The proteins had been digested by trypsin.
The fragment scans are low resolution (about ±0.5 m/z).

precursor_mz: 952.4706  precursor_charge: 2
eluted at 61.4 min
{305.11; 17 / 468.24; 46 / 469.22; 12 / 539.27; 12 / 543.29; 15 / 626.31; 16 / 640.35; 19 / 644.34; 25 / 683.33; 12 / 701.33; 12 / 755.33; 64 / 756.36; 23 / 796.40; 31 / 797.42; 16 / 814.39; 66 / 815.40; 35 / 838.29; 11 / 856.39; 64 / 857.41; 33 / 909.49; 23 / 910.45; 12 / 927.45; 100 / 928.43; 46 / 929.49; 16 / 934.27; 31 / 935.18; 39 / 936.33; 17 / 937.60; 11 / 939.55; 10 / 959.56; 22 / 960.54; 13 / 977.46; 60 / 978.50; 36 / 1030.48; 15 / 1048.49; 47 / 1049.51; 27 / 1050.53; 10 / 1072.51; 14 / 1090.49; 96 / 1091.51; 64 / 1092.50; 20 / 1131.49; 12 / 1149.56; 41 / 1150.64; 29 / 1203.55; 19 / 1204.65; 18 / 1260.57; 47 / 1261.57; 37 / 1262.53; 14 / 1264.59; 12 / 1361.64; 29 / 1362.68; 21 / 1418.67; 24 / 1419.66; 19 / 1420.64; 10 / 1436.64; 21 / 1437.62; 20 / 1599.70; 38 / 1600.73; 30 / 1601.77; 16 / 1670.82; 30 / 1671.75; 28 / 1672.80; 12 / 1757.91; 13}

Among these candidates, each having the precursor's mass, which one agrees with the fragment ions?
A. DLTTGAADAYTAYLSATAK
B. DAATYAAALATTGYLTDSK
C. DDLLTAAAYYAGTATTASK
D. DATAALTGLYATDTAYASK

D
Number of matched b and y ions: 2 for A, 2 for B, 6 for C and 23 for D.

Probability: 99%
Peak assignments:
- 305.11: y3
- 468.24: y4
- 469.22: y4 iso1
- 539.27: y5
- 543.29: b6
- 626.31: b7-H2O
- 640.35: y6
- 644.34: b7
- 683.33: b8-H2O
- 701.33: b8
- 755.33: y7
- 756.36: y7 iso1
- 796.40: b9-H2O
- 797.42: b9-H2O iso1
- 814.39: b9
- 815.40: b9 iso1
- 838.29: y8-H2O
- 856.39: y8
- 857.41: y8 iso1
- 909.49: y9-H2O
- 910.45: y9-H2O iso1
- 927.45: y9
- 928.43: y9 iso1
- 959.56: b10-H2O
- 960.54: b10-H2O iso1
- 977.46: b10
- 978.50: b10 iso1
- 1030.48: b11-H2O
- 1048.49: b11
- 1049.51: b11 iso1
- 1072.51: y10-H2O
- 1090.49: y10
- 1091.51: y10 iso1
- 1131.49: b12-H2O
- 1149.56: b12
- 1150.64: b12 iso1
- 1203.55: y11
- 1204.65: y11 iso1
- 1260.57: y12
- 1261.57: y12 iso1
- 1264.59: b13
- 1361.64: y13
- 1362.68: y13 iso1
- 1418.67: b15-H2O
- 1419.66: b15-H2O iso1
- 1436.64: b15
- 1437.62: b15 iso1
- 1599.70: b16
- 1600.73: b16 iso1
- 1670.82: b17
- 1671.75: b17 iso1
- 1757.91: b18